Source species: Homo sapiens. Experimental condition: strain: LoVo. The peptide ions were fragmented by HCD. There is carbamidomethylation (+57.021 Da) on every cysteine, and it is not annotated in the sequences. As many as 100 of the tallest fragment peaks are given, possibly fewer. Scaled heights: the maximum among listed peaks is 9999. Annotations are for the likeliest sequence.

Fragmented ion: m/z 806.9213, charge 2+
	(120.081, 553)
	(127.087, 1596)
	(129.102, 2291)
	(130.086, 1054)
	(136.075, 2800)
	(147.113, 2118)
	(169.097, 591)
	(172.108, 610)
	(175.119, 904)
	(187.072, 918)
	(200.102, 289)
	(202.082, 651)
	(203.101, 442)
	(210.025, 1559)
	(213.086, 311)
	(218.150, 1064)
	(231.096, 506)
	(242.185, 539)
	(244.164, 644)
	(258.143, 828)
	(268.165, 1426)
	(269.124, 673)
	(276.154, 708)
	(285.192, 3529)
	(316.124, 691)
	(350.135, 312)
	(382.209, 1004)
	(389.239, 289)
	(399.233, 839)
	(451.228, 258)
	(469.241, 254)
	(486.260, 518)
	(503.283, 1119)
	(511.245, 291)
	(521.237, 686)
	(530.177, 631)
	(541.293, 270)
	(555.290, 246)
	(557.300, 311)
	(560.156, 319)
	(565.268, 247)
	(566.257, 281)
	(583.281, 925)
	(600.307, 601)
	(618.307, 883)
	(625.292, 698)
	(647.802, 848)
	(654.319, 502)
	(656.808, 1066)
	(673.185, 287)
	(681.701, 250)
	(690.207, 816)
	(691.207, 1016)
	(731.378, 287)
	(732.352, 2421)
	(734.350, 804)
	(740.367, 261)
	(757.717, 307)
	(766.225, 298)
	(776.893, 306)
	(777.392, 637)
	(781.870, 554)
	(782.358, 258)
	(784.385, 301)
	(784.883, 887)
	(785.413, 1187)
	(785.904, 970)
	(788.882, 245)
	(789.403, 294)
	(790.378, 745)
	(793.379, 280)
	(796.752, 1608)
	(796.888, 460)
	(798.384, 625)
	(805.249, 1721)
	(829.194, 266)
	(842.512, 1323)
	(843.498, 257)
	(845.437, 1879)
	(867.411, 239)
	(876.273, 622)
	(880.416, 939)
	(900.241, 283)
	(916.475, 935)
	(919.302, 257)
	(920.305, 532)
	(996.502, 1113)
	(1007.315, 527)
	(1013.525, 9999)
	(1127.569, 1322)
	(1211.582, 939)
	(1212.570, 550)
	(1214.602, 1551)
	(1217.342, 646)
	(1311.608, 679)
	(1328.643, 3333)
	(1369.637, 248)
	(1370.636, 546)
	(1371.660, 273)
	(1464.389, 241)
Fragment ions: 1013.525 is y9; 285.192 is b2; 1328.643 is y12; 732.352 is y6; 129.102 is a1; 147.113 is y1; 845.437 is y7; 1214.602 is y11; 268.165 is b2-NH3; 1127.569 is y10; 503.283 is y4; 996.502 is y9-NH3; 130.086 is y1-NH3; 382.209 is b3-NH3; 916.475 is y8; 583.281 is b5-NH3; 618.307 is y5; 399.233 is b3; 258.143 is y2-H2O; 276.154 is y2; 625.292 is internal PALNDN; 316.124 is internal NSN; 1311.608 is y12-NH3; 202.082 is internal NS; 600.307 is b5; 169.097 is internal PA; 389.239 is y3; 469.241 is b4-NH3
Plausible peptides:
1. (carb)-IKNSNPALNDNLEK 98%
Molecular formula: C67H113N21O25
Calculated mass: 1611.8216 Da
Error: +4.0 ppm
Explained intensity: 50%
Backbone bonds with an ion: 12 of 13
Protein: Chloride intracellular channel protein 1 (CLIC1, O00299)
Position in protein: 118-131